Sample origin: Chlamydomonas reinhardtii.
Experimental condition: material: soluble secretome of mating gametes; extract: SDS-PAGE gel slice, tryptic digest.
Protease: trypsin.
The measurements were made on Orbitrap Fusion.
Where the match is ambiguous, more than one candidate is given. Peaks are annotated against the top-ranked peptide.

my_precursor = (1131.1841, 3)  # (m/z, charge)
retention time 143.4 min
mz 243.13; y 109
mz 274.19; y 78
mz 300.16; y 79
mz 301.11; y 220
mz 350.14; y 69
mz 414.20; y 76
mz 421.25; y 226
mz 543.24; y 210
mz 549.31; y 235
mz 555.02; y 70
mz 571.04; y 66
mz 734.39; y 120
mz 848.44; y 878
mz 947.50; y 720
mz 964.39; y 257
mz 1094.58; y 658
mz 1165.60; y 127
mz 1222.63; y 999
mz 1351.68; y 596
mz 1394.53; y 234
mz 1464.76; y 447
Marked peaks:
y2 +VR 274.19
y3 +F 421.25
y4 +Q 549.31
y6 +NA 734.39
y7 +N 848.44
y8 +V 947.50
y9 +F 1094.58
y10 +A 1165.60
y11 +G 1222.63
y12 +E 1351.68
y13 +L 1464.76
b3 +NAD 301.11
b4 +L 414.20
b5 +E 543.24
b9 964.39
b13 1394.53
int(LE) 243.13
int(ADL) 300.16
int(DFS) 350.14
Sequence: NADLESGNYEDADFSDAILEGAFVNNAQFVR
How sure: confident, 99%
Mass error: +0.8 ppm
Matched intensity: 98%
Backbone bonds with an ion: 16 of 30
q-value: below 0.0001
Protein match: Uncharacterized protein (CHLRE_16g687300v5, A0A2K3CUL8)
Position in protein: 132-162
Organism: Chlamydomonas reinhardtii
Precursor neutral mass: 3390.530 Da